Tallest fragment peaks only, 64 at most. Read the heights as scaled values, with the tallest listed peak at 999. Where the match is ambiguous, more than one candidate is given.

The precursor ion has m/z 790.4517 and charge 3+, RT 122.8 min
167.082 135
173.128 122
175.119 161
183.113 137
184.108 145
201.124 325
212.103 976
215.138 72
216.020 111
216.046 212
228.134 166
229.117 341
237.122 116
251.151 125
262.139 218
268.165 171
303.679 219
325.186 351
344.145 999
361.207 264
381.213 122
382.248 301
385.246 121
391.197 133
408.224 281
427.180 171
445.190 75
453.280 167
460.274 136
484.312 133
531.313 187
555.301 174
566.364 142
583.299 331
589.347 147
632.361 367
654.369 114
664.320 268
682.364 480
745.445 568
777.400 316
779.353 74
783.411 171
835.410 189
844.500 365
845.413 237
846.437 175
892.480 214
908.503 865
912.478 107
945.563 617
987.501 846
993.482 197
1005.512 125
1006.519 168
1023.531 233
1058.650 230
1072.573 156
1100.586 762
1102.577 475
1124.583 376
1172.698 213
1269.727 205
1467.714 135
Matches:
1. FANIHVTFGIPNLTVLTAVVDK (confidence 0.90)
Elemental formula: C111H177N27O30 | Theoretical neutral mass: 2368.3155 Da | Matched intensity: 41% | Backbone bonds with an ion: 15 of 21 | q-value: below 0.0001 | Source protein: GTP diphosphokinase (IGS65_007020, A0AAX1K114) | Taxon: Streptococcus mutans
Fragment assignments:
* 262.139 = y2
* 268.165 = internal GIP
* 325.186 = internal IPN
* 361.207 = y3
* 385.246 = internal VLTA
* 460.274 = y4
* 531.313 = y5
* 555.301 = a5
* 583.299 = b5
* 632.361 = y6
* 654.369 = a6
* 682.364 = b6
* 745.445 = y7
* 783.411 = b7
* 844.500 = y8
* 912.478 = b8-H2O
* 945.563 = y9
* 987.501 = b9
* 1058.650 = y10
* 1100.586 = b10
* 1172.698 = y11
* 1269.727 = y12

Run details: The sample derives from Streptococcus mutans serotype C. Sample conditions: material: cytoplasmic membrane; medium: Terleckyj defined medium; genotype: wild type. Enzyme: trypsin. Instrument: Q Exactive HF.